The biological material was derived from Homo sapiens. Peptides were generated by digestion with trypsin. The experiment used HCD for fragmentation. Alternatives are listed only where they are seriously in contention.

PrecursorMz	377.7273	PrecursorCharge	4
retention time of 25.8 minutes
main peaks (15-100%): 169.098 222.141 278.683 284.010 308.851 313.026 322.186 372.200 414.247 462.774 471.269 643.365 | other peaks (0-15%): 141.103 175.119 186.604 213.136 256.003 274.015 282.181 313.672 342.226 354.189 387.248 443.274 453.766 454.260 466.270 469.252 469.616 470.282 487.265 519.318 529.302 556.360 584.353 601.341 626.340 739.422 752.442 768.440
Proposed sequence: TNRVLPAIPSQRR, 99%
Order not fixed by the main ion series: N2-R3, P9-R12
Peak assignments: 175.119 -> y1, 643.365 -> y5, 322.186 -> y5++, 414.247 -> y7++, 462.774 -> y8++, 308.851 -> y8+++, 519.318 -> y9++, 469.616 -> y12+++, 372.200 -> b3, 186.604 -> b3++, 471.269 -> b4, 584.353 -> b5, 752.442 -> b7, 626.340 -> y5-NH3, 313.672 -> y5-NH3++, 739.422 -> y6-NH3, 453.766 -> y8-H2O++, 454.260 -> y8-NH3++, 354.189 -> b3-H2O, 443.274 -> a4, 556.360 -> a5, 141.103 -> int(PA-CO), 169.098 -> int(PA), 282.181 -> int(LPA), 466.270 -> int(PAIPS), 469.252 -> int(PSQR)